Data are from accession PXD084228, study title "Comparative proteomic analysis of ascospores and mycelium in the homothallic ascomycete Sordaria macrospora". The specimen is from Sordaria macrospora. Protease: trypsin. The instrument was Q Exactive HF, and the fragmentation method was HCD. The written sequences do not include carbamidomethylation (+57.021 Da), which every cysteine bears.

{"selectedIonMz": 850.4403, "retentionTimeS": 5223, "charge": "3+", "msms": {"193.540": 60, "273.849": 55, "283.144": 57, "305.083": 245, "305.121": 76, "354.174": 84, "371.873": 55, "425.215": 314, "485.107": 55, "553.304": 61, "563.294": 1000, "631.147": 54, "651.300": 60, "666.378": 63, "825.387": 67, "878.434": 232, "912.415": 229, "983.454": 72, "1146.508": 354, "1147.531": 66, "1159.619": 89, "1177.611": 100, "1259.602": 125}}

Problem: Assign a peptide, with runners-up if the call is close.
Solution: PNAAAPEGGLVLSILYASFDPYQR [99%]

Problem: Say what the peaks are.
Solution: 283.144 b3, 354.174 b4, 425.215 b5, 563.294 y4, 651.300 b7, 825.387 y6, 878.434 b10, 912.415 y7, 983.454 y8, 1146.508 y9, 1159.619 b13-H2O, 1177.611 b13, 1259.602 y10

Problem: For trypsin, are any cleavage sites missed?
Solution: Zero.

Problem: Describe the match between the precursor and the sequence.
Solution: Theoretical m/z 850.4393; mass error +1.1 ppm.

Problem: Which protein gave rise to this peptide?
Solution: Dehydrogenase FUB6 (SMACR_05844, A0A8S8ZIN7), residues 34 to 57.

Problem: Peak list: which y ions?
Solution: y4, y6, y7, y8, y9 and y10.